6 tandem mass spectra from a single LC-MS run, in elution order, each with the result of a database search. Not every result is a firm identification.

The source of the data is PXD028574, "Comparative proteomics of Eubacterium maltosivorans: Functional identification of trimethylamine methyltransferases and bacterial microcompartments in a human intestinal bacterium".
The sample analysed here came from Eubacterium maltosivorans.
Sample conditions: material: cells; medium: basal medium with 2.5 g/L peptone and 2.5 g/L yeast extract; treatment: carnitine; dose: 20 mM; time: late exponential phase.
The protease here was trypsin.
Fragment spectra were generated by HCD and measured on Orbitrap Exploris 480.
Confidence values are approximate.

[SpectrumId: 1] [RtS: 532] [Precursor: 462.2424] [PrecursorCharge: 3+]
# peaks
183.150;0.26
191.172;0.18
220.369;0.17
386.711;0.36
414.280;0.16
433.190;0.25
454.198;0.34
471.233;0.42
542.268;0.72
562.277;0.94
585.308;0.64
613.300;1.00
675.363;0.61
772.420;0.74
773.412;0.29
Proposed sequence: ARNEAAPINC[Propionamide]VR (0.35)
Fragment matches: 562.277 is y4 | 675.363 is y5 | 772.420 is y6 | 386.711 is y6(2+) | 471.233 is b4 | 542.268 is b5 | 613.300 is b6 | 454.198 is b4-NH3 | 585.308 is a6

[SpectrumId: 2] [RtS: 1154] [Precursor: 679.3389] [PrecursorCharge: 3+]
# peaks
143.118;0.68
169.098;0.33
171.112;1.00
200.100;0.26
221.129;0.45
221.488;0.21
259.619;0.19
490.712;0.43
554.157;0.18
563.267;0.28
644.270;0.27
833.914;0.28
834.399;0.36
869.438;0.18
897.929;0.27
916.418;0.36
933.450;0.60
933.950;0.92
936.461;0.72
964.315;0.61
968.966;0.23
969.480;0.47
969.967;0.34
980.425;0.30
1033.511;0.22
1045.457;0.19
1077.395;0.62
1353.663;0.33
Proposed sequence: unknown

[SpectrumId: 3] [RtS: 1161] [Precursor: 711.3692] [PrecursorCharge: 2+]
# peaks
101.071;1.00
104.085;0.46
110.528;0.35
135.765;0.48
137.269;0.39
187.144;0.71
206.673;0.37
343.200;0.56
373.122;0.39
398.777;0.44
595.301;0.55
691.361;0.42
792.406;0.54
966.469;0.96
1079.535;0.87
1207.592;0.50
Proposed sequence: TLQLC[Propionamide]TGASESIK (0.40)
Fragment matches: 691.361 is y7 | 792.406 is y8 | 1079.535 is y10 | 1207.592 is y11 | 343.200 is b3 | 595.301 is y11-H2O(2+) | 187.144 is a2 | 101.071 is imm(Q)

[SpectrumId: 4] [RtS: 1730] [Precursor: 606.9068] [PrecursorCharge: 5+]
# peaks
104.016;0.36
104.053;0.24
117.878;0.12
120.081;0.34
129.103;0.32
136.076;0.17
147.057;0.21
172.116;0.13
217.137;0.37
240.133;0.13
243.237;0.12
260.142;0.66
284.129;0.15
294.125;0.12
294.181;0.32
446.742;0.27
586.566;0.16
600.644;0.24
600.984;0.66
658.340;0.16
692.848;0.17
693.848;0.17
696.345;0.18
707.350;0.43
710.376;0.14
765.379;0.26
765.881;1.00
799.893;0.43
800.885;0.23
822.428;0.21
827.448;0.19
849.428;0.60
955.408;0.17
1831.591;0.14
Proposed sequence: MLQQGTKAPDFTLPDKDNHPVSLSDFK at M+1 (0.60)
Fragment matches: 294.181 is y2 | 696.345 is y6 | 446.742 is y8(2+) | 693.848 is y12(2+) | 799.893 is y14(2+) | 129.103 is y1-H2O | 217.137 is a2 | 104.053 is imm(M) | 120.081 is imm(F)

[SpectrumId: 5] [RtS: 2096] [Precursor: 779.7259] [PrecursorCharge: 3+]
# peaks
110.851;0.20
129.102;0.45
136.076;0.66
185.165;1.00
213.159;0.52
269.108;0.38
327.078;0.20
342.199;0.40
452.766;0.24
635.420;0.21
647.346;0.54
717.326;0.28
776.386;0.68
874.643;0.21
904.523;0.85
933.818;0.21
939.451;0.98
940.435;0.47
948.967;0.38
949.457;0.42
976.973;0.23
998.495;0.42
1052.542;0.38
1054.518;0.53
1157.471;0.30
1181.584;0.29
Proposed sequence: VLEVN[Deamidated]GDKAMVQLYESSQGLR (0.45); or VLEVNGDKAMVQ[Deamidated]LYESSQGLR (0.40)
The doubt is over which residue is modified.
Protein match: V-type ATP synthase beta chain (atpB, A0A4P9C4Y7)
Fragment matches for the leading candidate: 647.346 is y6 | 776.386 is y7 | 939.451 is y8 | 1052.542 is y9 | 948.967 is y17(2+) | 998.495 is y18(2+) | 213.159 is b2 | 342.199 is b3 | 940.435 is y17-NH3(2+) | 1054.518 is y19-NH3(2+) | 185.165 is a2 | 136.076 is imm(Y)

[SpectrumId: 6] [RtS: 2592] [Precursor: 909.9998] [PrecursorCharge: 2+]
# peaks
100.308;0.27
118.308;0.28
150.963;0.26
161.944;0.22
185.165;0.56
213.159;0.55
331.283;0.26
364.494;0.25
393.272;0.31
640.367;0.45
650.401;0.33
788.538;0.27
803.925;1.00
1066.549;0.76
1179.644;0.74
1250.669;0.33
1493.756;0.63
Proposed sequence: VILGDAALSDVDKIYAR (0.90)
Chemical formula: C81H135N21O26; Mass error: -2.0 ppm; Explained intensity: 72%; Protein match: V-type ATP synthase beta chain (atpB, A0A4P9C4Y7)
Fragment matches: 650.401 is y5 | 1066.549 is y9 | 1179.644 is y10 | 1250.669 is y11 | 1493.756 is y14 | 803.925 is y15(2+) | 213.159 is b2 | 640.367 is b7 | 185.165 is a2